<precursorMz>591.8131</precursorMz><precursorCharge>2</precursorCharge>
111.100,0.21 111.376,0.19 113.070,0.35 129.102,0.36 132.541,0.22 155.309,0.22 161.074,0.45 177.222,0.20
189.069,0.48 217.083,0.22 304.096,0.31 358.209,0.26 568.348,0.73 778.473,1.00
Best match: GMDTPLPINPK
Est. probability: 99%
Modified residues: none | Elemental formula: C52H87N13O16S | Calculated monoisotopic mass: 1181.6114 Da | Precursor mass error: +0.2 ppm | Share of listed intensity explained: 73% | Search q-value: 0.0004 | Protein: DUF4445 domain-containing protein (CPZ25_011955, A0A4P9C8Y1) | Position in protein: 295-305 | Species: Eubacterium maltosivorans | Residues the ladder does not order: G1-M2, P5-L6, P7-I8, N9-K11
Fragment assignments:
y_3+: 358.209
y_5+: 568.348
y_7+: 778.473
b_2+: 189.069
b_3+: 304.096
y_1-H2O+: 129.102
a_2+: 161.074
int. DT: 217.083

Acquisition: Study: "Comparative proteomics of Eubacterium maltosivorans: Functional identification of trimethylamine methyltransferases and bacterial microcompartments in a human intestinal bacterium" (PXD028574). Sample: Eubacterium maltosivorans. Conditions of this sample: material: cells; medium: basal medium with 2.5 g/L peptone and 2.5 g/L yeast extract; treatment: betaine; dose: 20 mM; time: late exponential phase. The protein sample was treated with trypsin for digestion. The fragmentation method was HCD, and the measurements were made on Orbitrap Exploris 480.